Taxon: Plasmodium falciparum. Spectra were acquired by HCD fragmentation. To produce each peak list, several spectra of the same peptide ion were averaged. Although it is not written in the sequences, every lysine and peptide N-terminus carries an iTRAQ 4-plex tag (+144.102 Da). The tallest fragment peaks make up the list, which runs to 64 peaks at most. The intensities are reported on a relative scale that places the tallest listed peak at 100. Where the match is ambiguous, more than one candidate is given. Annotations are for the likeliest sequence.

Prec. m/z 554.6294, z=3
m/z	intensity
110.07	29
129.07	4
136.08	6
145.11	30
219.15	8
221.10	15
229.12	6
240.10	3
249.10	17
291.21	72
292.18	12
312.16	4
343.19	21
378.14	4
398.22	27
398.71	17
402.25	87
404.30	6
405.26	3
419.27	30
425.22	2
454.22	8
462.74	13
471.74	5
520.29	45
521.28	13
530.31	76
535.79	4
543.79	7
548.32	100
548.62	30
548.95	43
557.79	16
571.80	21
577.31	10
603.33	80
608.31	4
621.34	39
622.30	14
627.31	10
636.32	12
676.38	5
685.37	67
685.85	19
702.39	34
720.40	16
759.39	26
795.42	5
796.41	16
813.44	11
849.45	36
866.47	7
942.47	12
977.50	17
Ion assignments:
y1	291.21
y2	419.27
y3	548.32
y4	685.37
y4 2+	343.19
y5	813.44
y6	942.47
y6 2+	471.74
y8 2+	571.80
y9 2+	636.32
y10 2+	685.85
b1	292.18
b3	520.29
b4	621.34
b5	720.40
b6	849.45
b7	977.50
b8 2+	557.79
b9 2+	622.30
y2-NH3	402.25
y3-H2O	530.31
y5-H2O	795.42
y5-NH3	796.41
y5-H2O 2+	398.22
y5-NH3 2+	398.71
y6-H2O 2+	462.74
y9-H2O 2+	627.31
b4-H2O	603.33
b5-H2O	702.39
p-H2O 3+	548.62
p-NH3 3+	548.95
internal VE	229.12
imm H	110.07
whole tag	145.11
b3 13C	521.28
Top candidate: FVETVEQHEQK [confident]
Modified residues: only the fixed ones
Formula: C68[13C]6H116N18[15N]2O23
Monoisotopic mass: 1660.8664 Da
Residues the ladder does not order: none